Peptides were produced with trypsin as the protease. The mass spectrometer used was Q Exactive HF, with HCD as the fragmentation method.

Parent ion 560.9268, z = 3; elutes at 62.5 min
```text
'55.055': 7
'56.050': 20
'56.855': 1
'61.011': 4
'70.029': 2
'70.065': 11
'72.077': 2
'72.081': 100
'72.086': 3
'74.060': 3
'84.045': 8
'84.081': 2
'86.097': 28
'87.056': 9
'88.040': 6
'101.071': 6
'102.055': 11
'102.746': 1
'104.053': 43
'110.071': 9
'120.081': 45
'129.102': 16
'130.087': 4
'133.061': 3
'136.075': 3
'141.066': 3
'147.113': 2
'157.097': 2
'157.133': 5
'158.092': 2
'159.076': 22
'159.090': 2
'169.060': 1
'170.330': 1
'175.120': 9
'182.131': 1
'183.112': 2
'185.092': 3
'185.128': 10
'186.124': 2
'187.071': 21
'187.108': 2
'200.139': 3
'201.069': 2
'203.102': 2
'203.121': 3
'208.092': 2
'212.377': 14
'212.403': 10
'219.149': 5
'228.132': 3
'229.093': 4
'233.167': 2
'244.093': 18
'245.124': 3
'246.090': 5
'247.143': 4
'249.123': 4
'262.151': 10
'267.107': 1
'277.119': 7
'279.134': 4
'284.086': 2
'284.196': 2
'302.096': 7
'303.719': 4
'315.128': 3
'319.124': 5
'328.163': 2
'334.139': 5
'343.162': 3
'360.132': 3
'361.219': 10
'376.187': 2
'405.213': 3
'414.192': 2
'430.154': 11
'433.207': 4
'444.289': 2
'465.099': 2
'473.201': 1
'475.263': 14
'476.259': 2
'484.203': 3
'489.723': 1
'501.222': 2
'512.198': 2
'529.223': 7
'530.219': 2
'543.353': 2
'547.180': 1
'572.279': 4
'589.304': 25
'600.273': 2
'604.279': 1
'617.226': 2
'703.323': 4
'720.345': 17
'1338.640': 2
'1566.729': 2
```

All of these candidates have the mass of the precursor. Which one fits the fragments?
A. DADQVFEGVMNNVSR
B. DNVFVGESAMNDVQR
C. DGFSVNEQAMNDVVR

DADQVFEGVMNNVSR, choice A.

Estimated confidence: near certain, 99%
Annotated peaks:
mz,ion
175.120,y1
262.151,y2
361.219,y3
475.263,y4
589.304,y5
720.345,y6
187.071,b2
302.096,b3
430.154,b4
529.223,b5
158.092,y1-NH3
245.124,y2-NH3
572.279,y5-NH3
703.323,y6-NH3
169.060,b2-H2O
284.086,b3-H2O
512.198,b5-NH3
88.040,a1
159.076,a2
129.102,int GV-CO
157.097,int GV
187.108,int VS
200.139,int QV-CO
219.149,int VF-CO
228.132,int QV
229.093,int NN
244.093,int DQ
246.090,int MN
247.143,int VF
249.123,int FE-CO
277.119,int FE
315.128,int ADQ
328.163,int NNV
334.139,int FEG
343.162,int DQV
360.132,int MNN
376.187,int VFE
433.207,int VFEG
72.081,immonium V
84.045,immonium E-H2O
87.056,immonium N
101.071,immonium Q
102.055,immonium E
104.053,immonium M
120.081,immonium F